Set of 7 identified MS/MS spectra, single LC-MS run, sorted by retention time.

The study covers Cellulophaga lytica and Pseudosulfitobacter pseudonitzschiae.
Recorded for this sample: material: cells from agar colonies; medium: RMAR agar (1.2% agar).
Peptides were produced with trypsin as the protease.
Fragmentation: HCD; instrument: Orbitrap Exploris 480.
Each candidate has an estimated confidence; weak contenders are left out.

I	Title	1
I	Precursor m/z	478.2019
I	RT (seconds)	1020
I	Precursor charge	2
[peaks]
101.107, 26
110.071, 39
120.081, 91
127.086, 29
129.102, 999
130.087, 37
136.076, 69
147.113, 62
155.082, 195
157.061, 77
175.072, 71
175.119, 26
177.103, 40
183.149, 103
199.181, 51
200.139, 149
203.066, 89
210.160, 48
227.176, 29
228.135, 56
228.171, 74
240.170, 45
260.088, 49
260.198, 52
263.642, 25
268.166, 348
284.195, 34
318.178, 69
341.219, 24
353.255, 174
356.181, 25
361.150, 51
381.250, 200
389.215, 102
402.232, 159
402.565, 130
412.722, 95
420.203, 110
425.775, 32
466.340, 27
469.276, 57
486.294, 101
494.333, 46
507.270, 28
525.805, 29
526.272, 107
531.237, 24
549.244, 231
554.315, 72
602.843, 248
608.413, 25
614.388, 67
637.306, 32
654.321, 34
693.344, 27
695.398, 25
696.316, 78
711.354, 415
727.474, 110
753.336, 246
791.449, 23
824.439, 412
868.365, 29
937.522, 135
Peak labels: y1 +R 175.12 | y3 +MN 420.20 | y4 +E 549.24 | y5 +F 696.32 | y6 +G 753.34 | y7 +D 868.37 | b2 +SD 203.07 | b3 +G 260.09 | y4-H2O 531.24 | a2 175.07 | F immonium 120.08
Likeliest peptide: SDGFEMNR (almost certain)
Bonds covered: 6 of 7; Neutral mass: 954.389 Da; Residues the ladder does not order: M6-N7
Another precursor seems to contribute: KVPGLIIGQHAGGGK (3+, m/z 477.95): y1 147.11 | b2 228.17 | y4 318.18 | y5 389.22 | y6 526.27 | b6 608.41 | y8 711.35 | y9 824.44 | y10 937.52

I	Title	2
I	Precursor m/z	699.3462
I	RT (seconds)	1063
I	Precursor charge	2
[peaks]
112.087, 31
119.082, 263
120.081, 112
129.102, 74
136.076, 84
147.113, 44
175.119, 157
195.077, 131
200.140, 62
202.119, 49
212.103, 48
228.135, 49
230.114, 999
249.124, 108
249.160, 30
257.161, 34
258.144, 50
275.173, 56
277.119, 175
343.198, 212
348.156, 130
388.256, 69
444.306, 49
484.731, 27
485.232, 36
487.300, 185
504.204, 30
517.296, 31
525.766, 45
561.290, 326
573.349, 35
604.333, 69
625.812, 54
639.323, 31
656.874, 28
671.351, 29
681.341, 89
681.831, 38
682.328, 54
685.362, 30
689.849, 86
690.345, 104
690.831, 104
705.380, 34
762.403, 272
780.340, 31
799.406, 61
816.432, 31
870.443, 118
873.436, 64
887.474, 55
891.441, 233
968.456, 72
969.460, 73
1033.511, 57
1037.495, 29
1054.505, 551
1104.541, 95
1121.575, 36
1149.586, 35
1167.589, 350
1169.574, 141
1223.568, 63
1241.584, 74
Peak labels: y1 +R 175.12 | y3 +IR 444.31 | y4 +E 573.35 | y6 +NE 816.43 | y7 +A 887.47 | y8²⁺ +Y 525.77 | y9 +A 1121.58 | y9²⁺ 561.29 | y10²⁺ +E 625.81 | b2 +FE 277.12 | b3 +A 348.16 | b10 1223.57 | y5-NH3 685.36 | y6-NH3 799.41 | y7-NH3 870.44 | y8-NH3 1033.51 | y9-NH3 1104.54 | a2 249.12 | precursor-H2O²⁺ 690.35 | precursor-NH3²⁺ 690.83 | R-NH3 immonium 112.09 | F immonium 120.08 | Y immonium 136.08
Likeliest peptide: FEAYANEEIRR (almost certain)
Bonds covered: 8 of 10; Neutral mass: 1396.678 Da; Residues the ladder does not order: N6-E7, I9-R10

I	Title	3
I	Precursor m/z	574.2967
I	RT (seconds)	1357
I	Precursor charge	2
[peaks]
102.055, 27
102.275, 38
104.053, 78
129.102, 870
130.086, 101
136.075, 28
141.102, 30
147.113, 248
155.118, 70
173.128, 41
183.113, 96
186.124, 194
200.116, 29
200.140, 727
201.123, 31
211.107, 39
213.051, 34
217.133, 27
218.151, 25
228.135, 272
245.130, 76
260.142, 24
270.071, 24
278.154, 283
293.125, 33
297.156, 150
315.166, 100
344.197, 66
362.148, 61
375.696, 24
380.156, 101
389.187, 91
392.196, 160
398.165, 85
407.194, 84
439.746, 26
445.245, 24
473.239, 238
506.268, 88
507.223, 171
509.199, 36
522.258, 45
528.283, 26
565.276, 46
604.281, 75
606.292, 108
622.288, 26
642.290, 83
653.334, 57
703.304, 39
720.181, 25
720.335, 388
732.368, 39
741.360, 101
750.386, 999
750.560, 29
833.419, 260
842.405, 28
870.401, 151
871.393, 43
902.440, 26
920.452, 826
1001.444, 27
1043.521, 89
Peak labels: y1 +K 147.11 | y2 +A 218.15 | y3 +C[+71.0371] 392.20 | y4 +D 507.22 | y5 +V 606.29 | y6 +N 720.34 | y7 +I 833.42 | y8 +S 920.45 | b2 +NL 228.14 | b3 +S 315.17 | y1-H2O 129.10 | y1-NH3 130.09 | y2-NH3 201.12 | y6-NH3 703.30 | y8-H2O 902.44 | b2-NH3 211.11 | b3-H2O 297.16 | a2 200.14
Likeliest peptide: NLSINVDC[+71.0371]AK (highly likely)
Neutral mass: 1146.579 Da

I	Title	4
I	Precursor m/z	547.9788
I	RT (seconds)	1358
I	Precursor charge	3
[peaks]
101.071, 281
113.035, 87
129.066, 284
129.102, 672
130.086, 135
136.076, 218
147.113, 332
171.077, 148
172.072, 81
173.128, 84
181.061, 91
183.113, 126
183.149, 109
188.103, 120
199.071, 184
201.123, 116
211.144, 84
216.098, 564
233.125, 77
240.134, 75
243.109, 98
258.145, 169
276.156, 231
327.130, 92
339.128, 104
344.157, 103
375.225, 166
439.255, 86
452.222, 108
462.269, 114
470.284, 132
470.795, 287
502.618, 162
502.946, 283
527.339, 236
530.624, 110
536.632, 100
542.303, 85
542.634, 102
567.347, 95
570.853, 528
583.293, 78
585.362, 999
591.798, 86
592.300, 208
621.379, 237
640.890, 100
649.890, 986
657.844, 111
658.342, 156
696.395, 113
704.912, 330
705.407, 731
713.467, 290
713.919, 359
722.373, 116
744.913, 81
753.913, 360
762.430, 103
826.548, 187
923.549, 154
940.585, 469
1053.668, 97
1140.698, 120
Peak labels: y1 +K 147.11 | y2 +E 276.16 | y3 +V 375.23 | y5 +PI 585.36 | y7 +LK 826.55 | y8 +N 940.59 | y8²⁺ 470.80 | y9 +I 1053.67 | y9²⁺ 527.34 | y10 +S 1140.70 | y10²⁺ 570.85 | y11²⁺ +T 621.38 | y12²⁺ +G 649.89 | y13²⁺ +Q 713.92 | b2 +TN 216.10 | b3 +Q 344.16 | y1-H2O 129.10 | y1-NH3 130.09 | y2-H2O 258.15 | y5-H2O 567.35 | y12-H2O²⁺ 640.89 | y13-H2O²⁺ 704.91 | y13-NH3²⁺ 705.41 | y14-NH3²⁺ 762.43 | b2-NH3 199.07 | b3-NH3 327.13 | a2 188.10 | precursor-NH3³⁺ 542.30 | int(SI-CO) 173.13 | int(SI-H2O) 183.11 | int(PI-CO) 183.15 | int(SI) 201.12 | int(PI) 211.14 | int(NQ) 243.11 | int(PIVE) 439.26 | Q immonium 101.07 | precursor-NH3³⁺+i 542.63
Likeliest peptide: TNQGTSINLKPIVEK (almost certain)
Bonds covered: 11 of 14; Neutral mass: 1640.915 Da; Residues the ladder does not order: T1-N2, L9-K10, P11-I12

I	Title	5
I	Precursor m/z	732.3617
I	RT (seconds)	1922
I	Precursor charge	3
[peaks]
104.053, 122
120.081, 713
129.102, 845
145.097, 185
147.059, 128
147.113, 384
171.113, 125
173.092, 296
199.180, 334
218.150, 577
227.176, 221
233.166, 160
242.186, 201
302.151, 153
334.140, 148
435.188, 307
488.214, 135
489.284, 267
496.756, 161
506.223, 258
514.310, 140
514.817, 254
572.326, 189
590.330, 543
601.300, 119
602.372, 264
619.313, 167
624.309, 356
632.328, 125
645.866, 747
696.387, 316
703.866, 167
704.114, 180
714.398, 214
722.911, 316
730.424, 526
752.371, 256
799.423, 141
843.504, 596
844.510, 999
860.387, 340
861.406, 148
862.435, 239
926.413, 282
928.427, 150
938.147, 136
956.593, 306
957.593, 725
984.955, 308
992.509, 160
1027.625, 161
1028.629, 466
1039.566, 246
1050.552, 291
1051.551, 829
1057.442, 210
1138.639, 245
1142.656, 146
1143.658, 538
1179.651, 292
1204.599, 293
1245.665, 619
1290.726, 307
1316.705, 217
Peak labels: y5 624.31 | y6 +Q 752.37 | y7 +C[+71.0371] 926.41 | y8 +M 1057.44 | y16²⁺ 928.43 | y17²⁺ +L 984.96 | b2 +LI 227.18 | b10 1039.57 | b11 +V 1138.64 | a2 199.18 | M immonium 104.05 | F immonium 120.08
Likeliest peptide: LILSGFHEAAVMC[+71.0371]QSAYQR (highly likely)
Neutral mass: 2194.063 Da
Another precursor seems to contribute: ATFDALLQIRDAK (2+, m/z 731.41): y1 147.11 | b2 173.09 | y2 218.15 | b4 435.19 | b5 506.22 | b6 619.31 | y6 730.42 | y7 843.50 | y8 956.59 | y9 1027.63 | y10 1142.66

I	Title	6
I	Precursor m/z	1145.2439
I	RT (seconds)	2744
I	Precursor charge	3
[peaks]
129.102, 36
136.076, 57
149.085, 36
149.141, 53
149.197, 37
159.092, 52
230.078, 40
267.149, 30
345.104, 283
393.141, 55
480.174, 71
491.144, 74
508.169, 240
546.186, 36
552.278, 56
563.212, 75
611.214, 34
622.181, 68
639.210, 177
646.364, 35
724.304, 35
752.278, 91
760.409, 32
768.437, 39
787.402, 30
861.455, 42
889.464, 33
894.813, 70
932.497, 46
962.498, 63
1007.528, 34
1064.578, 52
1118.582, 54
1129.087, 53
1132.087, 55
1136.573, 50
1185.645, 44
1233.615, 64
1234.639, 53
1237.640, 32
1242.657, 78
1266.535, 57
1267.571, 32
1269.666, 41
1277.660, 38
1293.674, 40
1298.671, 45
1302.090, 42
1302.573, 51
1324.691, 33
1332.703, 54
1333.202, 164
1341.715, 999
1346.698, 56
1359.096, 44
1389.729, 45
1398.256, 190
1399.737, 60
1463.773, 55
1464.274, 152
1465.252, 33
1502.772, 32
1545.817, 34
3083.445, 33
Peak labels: y4 552.28 | y10 1237.64 | y18²⁺ 1064.58 | y19²⁺ +E 1129.09 | y20²⁺ +L 1185.65 | y21²⁺ +N 1242.66 | y23²⁺ +PT 1341.72 | y24²⁺ +L 1398.26 | y25²⁺ +M 1463.77 | b2 +DN 230.08 | b3 +D 345.10 | b4 +Y 508.17 | b5 +M 639.21 | y1-H2O 129.10 | y23-H2O²⁺ 1332.70 | y23-NH3²⁺ 1333.20 | y24-NH3²⁺ 1389.73 | b4-NH3 491.14 | b5-NH3 622.18 | a4 480.17 | a5 611.21 | int(NDY) 393.14 | Y immonium 136.08 | y25²⁺+i 1464.27
Likeliest peptide: DNDYMLPTNLENSYATLLKDRITSIQYNK (highly likely)
Bonds covered: 11 of 28; Neutral mass: 3432.710 Da; Residues the ladder does not order: D1-N2, P7-T8, N12-K19, D20-I25, Q26-K29
Another precursor seems to contribute: FFIDTANLAQIKEAQELGVLDGVTTNPSLMAK (3+, m/z 1145.60): y6 646.36 | y7 760.41 | y8 861.46 | y9 962.50 | y11 1118.58 | y12 1233.62 | y13 1346.70

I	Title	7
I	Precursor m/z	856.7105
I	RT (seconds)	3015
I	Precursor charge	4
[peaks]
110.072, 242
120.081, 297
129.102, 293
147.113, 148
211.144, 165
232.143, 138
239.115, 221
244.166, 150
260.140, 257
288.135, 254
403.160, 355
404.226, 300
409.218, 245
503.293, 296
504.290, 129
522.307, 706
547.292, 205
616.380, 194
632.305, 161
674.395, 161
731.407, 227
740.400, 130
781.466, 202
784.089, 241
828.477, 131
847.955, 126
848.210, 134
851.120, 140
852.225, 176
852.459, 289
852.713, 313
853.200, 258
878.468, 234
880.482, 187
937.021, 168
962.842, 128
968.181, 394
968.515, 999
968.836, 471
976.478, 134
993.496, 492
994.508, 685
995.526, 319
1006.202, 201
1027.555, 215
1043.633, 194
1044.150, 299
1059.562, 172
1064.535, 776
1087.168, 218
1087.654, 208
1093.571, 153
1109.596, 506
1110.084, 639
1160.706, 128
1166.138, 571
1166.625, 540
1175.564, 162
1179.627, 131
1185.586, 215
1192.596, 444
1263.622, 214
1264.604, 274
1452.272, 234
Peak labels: y1 +K 147.11 | y16²⁺ 937.02 | y19²⁺ +TED 1109.60 | y20²⁺ +I 1166.14 | y26³⁺ 968.18 | b2 +HT 239.12 | b4 +AV 409.22 | b5 +I 522.31 | b9 880.48 | b10 +N 994.51 | b11 +V 1093.57 | b11²⁺ 547.29 | y1-H2O 129.10 | b5-H2O 504.29 | precursor-NH3⁴⁺ 852.46 | H immonium 110.07 | F immonium 120.08 | precursor-NH3⁴⁺+i 852.71 | y26³⁺+i 968.52
Likeliest peptide: HTAVIPFGGNVITEDIKEGC[+71.0371]SIIEKQAELLK (highly likely)
Neutral mass: 3422.813 Da
Another precursor seems to contribute: TWDIFSKNEAALQADFDLVTAGR (3+, m/z 856.77): y2 232.14 | b2 288.14 | b3 403.16 | y4 404.23 | y5 503.29 | y6 616.38 | y7 731.41 | y8 878.47 | y9 993.50 | y10 1064.54 | y11 1192.60